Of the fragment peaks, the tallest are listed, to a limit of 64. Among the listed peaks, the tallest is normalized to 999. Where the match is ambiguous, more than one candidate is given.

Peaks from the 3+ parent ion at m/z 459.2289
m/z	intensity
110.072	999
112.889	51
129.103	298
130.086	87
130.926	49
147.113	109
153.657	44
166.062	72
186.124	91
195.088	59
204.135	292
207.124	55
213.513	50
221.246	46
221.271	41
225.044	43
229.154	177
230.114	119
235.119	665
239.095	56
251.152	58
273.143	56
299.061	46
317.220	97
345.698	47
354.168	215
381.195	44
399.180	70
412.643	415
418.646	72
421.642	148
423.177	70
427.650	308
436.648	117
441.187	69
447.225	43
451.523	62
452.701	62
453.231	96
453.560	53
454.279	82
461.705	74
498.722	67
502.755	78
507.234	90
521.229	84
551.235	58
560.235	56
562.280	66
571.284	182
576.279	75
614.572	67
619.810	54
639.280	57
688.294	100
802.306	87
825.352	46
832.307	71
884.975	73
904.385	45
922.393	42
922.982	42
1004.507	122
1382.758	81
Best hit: HPHGGGNHQHIGK
How sure: 0.99
Modifications: none | Calculated monoisotopic mass: 1374.6654 Da | Precursor error: -0.4 ppm | Intensity explained: 53% | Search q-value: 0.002 | From protein: Large ribosomal subunit protein uL2B (RPL2B, P0CX46) | Precursor neutral mass: 1374.665 Da | Specificity: one end was not made by the enzyme
Peak assignments: H immonium 110.072 | b2 235.119 | y1-H2O 129.103 | y2 204.135 | b3-H2O 354.168 | y11 2+ 571.284 | y10 1004.507 | y1 147.113 | y3 317.220 | y2-H2O 186.124 | y1-NH3 130.086 | b10-H2O 2+ 521.229 | y4 454.279 | y10 2+ 502.755 | b9 2+ 461.705 | b9-H2O 2+ 452.701 | HG internal 195.088 | HI internal 251.152 | b7-H2O 639.280 | a2 207.124 | y12 2+ 619.810 | b9-H2O 904.385

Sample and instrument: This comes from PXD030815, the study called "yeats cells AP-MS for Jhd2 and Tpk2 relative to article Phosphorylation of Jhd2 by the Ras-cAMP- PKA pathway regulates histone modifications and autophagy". The sample material stems from Saccharomyces cerevisiae. Sample details: material: affinity-purified protein complexes from cell lysate; medium: YPD rich medium; time: grown to OD600 1.0; extract: anti-FLAG or IgG bead affinity purification, on-bead trypsin digest. Protein digestion was performed with trypsin. Measured on Q Exactive HF (HCD).